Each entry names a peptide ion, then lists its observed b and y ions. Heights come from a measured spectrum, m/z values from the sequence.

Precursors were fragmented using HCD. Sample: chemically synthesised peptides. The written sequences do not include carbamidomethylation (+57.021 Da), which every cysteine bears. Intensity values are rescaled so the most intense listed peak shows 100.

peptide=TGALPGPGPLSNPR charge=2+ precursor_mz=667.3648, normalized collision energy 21
m/z 159.076 I 1 b2
m/z 175.119 I 1 y1
m/z 230.114 I 16 b3
m/z 272.172 I 1 y2
m/z 343.198 I 17 b4
m/z 386.215 I 1 y3
m/z 419.233 I 2 y8++
m/z 440.250 I 2 b5
m/z 447.743 I 1 y9++
m/z 473.247 I 1 y4
m/z 496.270 I 100 y10++
m/z 497.272 I 3 b6
m/z 552.812 I 8 y11++
m/z 588.330 I 1 y12++
m/z 594.325 I 1 b7
m/z 616.841 I 1 y13++
m/z 651.346 I 1 b8
m/z 683.383 I 1 y6
m/z 740.405 I 1 y7
m/z 837.458 I 4 y8
m/z 861.483 I 1 b10
m/z 894.479 I 3 y9
m/z 948.515 I 1 b11
m/z 991.532 I 34 y10
m/z 1062.558 I 1 b12
m/z 1104.616 I 1 y11
m/z 1159.611 I 1 b13

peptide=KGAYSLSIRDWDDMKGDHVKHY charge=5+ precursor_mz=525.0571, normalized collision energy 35
m/z 182.081 I 100 y1
m/z 186.124 I 6 b2
m/z 257.161 I 7 b3
m/z 273.655 I 4 y4++
m/z 319.140 I 59 y2
m/z 342.185 I 18 y5++
m/z 372.187 I 36 y9+++
m/z 399.698 I 2 y6++
m/z 410.529 I 9 y10+++
m/z 410.732 I 6 b8++
m/z 420.224 I 13 b4
m/z 428.209 I 23 y7++
m/z 447.235 I 13 y3
m/z 492.257 I 28 y8++
m/z 507.256 I 23 b5
m/z 546.296 I 14 b10++
m/z 546.303 I 14 y4
m/z 557.777 I 15 y9++
m/z 615.290 I 7 y10++
m/z 620.340 I 3 b6
m/z 638.969 I 5 y15+++
m/z 646.972 I 2 b17+++
m/z 667.979 I 19 y16+++
m/z 683.362 I 5 y5
m/z 692.658 I 3 b18+++
m/z 696.849 I 11 b12++
m/z 705.674 I 6 y17+++
m/z 734.685 I 13 y18+++
m/z 754.362 I 33 b13++
m/z 789.039 I 6 y19+++
m/z 798.389 I 2 y6
m/z 819.883 I 2 b14++
m/z 855.411 I 7 y7
m/z 983.506 I 2 y8
m/z 1001.465 I 4 y16++

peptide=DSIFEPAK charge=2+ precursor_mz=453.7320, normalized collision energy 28
m/z 147.113 I 5 y1
m/z 203.066 I 17 b2
m/z 218.150 I 3 y2
m/z 296.160 I 2 y5++
m/z 315.203 I 57 y3
m/z 316.150 I 4 b3
m/z 352.703 I 10 y6++
m/z 396.219 I 1 y7++
m/z 444.245 I 14 y4
m/z 463.219 I 1 b4
m/z 591.314 I 100 y5
m/z 704.398 I 34 y6
m/z 791.430 I 2 y7

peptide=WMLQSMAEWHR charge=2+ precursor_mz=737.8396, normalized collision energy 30
m/z 175.119 I 22 y1
m/z 312.178 I 13 y2
m/z 318.127 I 58 b2
m/z 431.211 I 14 b3
m/z 458.708 I 1 y7++
m/z 498.257 I 23 y3
m/z 522.738 I 2 y8++
m/z 559.270 I 4 b4
m/z 579.280 I 18 y9++
m/z 627.300 I 16 y4
m/z 644.800 I 10 y10++
m/z 698.337 I 28 y5
m/z 829.377 I 27 y6
m/z 916.409 I 100 y7
m/z 1044.468 I 68 y8
m/z 1157.552 I 83 y9
m/z 1288.593 I 18 y10

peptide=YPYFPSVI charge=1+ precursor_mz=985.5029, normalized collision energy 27
m/z 231.170 I 11 y2
m/z 261.123 I 44 b2
m/z 318.202 I 3 y3
m/z 415.255 I 100 y4
m/z 424.187 I 60 b3
m/z 562.324 I 46 y5
m/z 571.255 I 96 b4
m/z 668.308 I 8 b5
m/z 725.387 I 2 y6
m/z 755.340 I 9 b6
m/z 822.440 I 14 y7
m/z 854.408 I 27 b7